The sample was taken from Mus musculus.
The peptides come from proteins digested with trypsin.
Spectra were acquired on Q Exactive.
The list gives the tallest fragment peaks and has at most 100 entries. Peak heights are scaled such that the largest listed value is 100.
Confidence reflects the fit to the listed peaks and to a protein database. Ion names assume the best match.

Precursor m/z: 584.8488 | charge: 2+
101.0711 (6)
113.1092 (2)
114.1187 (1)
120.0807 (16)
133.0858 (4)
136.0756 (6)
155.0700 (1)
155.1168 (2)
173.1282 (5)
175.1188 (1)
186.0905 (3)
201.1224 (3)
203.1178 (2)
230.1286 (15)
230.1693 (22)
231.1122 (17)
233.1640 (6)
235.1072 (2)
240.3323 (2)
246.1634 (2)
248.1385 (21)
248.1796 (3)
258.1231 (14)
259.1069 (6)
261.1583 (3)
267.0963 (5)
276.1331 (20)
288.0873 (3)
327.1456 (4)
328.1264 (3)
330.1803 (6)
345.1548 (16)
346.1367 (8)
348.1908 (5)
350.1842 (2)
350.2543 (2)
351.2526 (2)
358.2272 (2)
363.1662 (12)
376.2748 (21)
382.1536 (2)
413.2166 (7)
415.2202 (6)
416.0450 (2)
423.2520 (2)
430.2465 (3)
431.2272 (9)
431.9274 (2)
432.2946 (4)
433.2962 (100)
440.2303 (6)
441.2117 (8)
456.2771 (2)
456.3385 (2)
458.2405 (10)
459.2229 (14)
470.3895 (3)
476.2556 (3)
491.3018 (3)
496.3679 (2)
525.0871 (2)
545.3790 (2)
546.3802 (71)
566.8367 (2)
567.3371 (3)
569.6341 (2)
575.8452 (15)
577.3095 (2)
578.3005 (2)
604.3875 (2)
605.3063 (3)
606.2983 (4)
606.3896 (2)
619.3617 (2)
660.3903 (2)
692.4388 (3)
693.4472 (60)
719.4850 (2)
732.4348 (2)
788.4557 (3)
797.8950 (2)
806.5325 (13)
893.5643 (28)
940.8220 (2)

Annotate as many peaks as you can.
376.27 is y1 | 433.30 is y2 | 546.38 is y3 | 693.45 is y4 | 806.53 is y5 | 893.56 is y6 | 276.13 is b2 | 363.17 is b3 | 258.12 is b2-H2O | 259.11 is b2-NH3 | 345.15 is b3-H2O | 346.14 is b3-NH3 | 458.24 is b4-H2O | 459.22 is b4-NH3 | 605.31 is b5-H2O | 101.07 is a1 | 248.14 is a2 | 575.85 is parent-H2O²⁺ | 173.13 is int. SL-CO | 201.12 is int. SL | 233.16 is int. LF-CO | 235.11 is int. FS | 261.16 is int. LF | 330.18 is int. FSL-H2O | 348.19 is int. FSL | 120.08 is immonium F | 230.17 is intact tag

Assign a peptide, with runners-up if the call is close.
- QFSLFLGK(+229.16) [99%]

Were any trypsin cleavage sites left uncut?
Zero.